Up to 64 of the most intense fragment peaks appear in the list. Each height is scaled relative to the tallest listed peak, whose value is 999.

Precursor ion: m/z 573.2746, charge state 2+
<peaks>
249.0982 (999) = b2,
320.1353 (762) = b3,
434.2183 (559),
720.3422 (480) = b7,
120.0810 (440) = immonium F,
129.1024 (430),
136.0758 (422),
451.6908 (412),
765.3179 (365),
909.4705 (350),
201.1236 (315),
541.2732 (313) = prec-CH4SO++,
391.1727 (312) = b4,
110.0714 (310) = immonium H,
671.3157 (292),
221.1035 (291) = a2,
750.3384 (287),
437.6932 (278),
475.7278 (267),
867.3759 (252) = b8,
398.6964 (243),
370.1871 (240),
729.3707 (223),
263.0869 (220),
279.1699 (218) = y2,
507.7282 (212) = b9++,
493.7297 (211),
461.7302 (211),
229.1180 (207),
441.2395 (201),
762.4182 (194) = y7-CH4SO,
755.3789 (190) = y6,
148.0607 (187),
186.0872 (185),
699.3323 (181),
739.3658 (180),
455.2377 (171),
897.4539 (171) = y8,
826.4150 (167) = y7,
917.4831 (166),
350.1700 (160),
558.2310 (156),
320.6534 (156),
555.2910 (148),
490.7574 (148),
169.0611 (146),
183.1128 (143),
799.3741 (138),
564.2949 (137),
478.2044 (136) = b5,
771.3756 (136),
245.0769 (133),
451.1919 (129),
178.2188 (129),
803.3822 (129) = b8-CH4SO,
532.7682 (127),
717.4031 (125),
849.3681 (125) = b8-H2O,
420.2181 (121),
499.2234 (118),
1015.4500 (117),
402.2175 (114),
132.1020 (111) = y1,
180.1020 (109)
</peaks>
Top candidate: [Gln->pyro-Glu]-QHAASNKM[Oxidation]FL - 0.99
Modifications: cyclisation to pyroglutamate on the N-terminus and oxidation on M8
Elemental formula: C50H76N14O15S
Monoisotopic mass: 1144.5335 Da
Error: +1.0 ppm
Organism: Homo sapiens

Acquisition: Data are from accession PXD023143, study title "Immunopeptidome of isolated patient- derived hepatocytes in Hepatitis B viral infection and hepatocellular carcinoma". In terms of species, the sample is from Homo sapiens. Conditions of this sample: extract: HLA-I bound peptides (immunoprecipitation). Protease digestion: not performed. Acquisition: HCD on Orbitrap Fusion Lumos.